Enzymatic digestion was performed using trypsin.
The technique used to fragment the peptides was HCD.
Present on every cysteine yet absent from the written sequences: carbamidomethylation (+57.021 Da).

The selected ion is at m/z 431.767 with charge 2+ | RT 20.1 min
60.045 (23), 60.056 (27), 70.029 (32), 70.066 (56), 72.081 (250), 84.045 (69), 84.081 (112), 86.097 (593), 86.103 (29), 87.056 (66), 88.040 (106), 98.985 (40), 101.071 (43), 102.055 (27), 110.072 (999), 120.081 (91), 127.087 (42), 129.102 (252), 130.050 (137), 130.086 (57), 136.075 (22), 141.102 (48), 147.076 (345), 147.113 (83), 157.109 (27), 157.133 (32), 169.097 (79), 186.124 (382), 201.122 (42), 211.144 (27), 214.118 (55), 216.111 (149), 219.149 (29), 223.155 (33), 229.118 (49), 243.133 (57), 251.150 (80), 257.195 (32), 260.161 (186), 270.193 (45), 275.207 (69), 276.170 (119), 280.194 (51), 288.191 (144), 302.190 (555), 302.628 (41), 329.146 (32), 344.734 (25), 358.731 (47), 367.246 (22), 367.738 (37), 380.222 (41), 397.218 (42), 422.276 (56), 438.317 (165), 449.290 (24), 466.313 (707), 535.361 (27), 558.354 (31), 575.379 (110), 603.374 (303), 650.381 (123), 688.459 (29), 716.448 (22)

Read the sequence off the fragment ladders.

Precursor m/z 431.767 at 2+ works out to 861.519 Da neutral mass.

For the y series, read from the C-terminus and start from water plus a proton (19.018):
y1 147.076: +128.058 = Q
y2 260.161: +113.085 = L/I
y3 397.218: +137.057 = H
MH+ - last y ion: 465.31 = residues left unassigned

b series | from N-terminus | start H+ (1.007):
b2 270.193: +269.186 = a mass that would fit L/I + R
b3 367.246: +97.053 = P
b4 466.313: +99.067 = V
b5 603.374: +137.061 = H
b6 716.448: +113.074 = L/I
Taking water and the last b ion from MH+ leaves 128.07 = Q

Reading, N- to C-terminus: (269.186 Da)PVHLQ (unresolved stretches are given as masses). Any L could be I.

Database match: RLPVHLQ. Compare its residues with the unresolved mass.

The gap of 269.186 is RL, calculated 269.185.
The whole peptide comes to 861.518 Da, against 861.519 measured.

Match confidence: 90%
Fragment annotation:
  70.066 immonium P
  72.081 immonium V
  84.045 immonium Q-NH3
  86.097 immonium L/I
  101.071 immonium Q
  110.072 immonium H
  130.050 y1-NH3
  147.076 y1
  211.144 LP internal
  223.155 HL-CO internal
  243.133 y2-NH3
  251.150 HL internal
  260.161 y2
  270.193 b2
  302.190 b5(2+)
  358.731 b6(2+)
  367.246 b3
  397.218 y3
  438.317 a4
  449.290 b4-NH3
  466.313 b4
  575.379 a5
  603.374 b5
  688.459 a6
  716.448 b6